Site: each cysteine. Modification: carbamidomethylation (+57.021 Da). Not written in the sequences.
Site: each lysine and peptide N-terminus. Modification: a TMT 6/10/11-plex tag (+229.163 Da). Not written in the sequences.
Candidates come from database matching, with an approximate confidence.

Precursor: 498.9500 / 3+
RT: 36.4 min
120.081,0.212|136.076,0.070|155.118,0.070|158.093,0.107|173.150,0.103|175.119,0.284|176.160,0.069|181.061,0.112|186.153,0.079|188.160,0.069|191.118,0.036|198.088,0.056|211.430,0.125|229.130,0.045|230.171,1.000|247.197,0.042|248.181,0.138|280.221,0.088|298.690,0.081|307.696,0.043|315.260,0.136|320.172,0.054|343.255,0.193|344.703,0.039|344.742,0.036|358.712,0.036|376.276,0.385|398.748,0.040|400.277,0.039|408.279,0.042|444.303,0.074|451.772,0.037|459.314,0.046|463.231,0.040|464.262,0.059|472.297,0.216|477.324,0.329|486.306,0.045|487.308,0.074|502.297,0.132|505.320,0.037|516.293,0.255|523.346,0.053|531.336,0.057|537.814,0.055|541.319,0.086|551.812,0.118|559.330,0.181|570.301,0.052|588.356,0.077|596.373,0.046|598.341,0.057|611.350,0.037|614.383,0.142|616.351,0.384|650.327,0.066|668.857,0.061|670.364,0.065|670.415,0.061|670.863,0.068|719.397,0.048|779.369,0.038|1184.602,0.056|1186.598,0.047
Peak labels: 175.119 y1 | 464.262 y4 | 650.327 y6 | 779.369 y7 | 451.772 b4²⁺ | 516.293 b5²⁺ | 551.812 b6²⁺ | 158.093 y1-NH3 | 229.130 y2-NH3 | 120.081 imm F | 230.171 tag ion
Candidate peptides:
- KEEGEAFAR [almost certain]
Modifications: only the fixed ones; Elemental formula: C60[13C]8H109N15[15N]2O20; Calculated mass: 1493.8244 Da; Backbone bonds with an ion: 6 of 8; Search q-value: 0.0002; From protein: Ras-related protein Rab-2A (Rab2a, P53994); Position in protein: 131-139; Stretches of unproven order: K1-E2, F7-A8

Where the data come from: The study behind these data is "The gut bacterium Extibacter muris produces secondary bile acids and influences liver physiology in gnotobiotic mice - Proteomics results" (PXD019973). The sample material stems from Mus musculus. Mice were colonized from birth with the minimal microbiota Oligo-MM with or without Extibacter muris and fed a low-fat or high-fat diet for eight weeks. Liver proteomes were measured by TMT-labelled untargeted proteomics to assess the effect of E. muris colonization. Experimental condition: material: liver. Protease used: trypsin. Spectrometer: Q Exactive HF.